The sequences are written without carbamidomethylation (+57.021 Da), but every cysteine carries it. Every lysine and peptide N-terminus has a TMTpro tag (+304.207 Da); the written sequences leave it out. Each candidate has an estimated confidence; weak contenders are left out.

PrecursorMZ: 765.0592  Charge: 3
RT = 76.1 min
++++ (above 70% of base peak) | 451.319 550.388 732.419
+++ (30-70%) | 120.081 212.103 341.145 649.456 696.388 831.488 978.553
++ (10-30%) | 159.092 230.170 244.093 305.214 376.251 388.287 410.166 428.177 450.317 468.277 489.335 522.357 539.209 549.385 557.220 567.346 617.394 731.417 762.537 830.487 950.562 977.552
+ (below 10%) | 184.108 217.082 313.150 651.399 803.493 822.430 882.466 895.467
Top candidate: YVEWSANMLDEEAK
Match confidence: 0.99
Also possible: none close
Molecular formula: C90[13C]14H159N19[15N]4O32S
Monoisotopic mass: 2292.1593 Da
Precursor mass error: -1.6 ppm
Matched intensity: 23%
Order taken from the database: S5-L9, D10-E11
Peak labels:
| m/z | ion |
|---|---|
| 159.092 | immonium W |
| 305.214 | whole tag |
| 451.319 | y1 |
| 468.277 | b1 |
| 522.357 | y2 |
| 567.346 | b2 |
| 651.399 | y3 |
| 696.388 | b3 |
| 882.466 | b4 |
| 895.467 | y5 |

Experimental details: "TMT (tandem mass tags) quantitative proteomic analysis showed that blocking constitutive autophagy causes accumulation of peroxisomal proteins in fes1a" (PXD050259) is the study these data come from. Sample: Arabidopsis thaliana. Sample details: material: seedlings; medium: MS solid medium. Proteolysis: trypsin. Fragmentation by HCD; spectra measured on Q Exactive HF.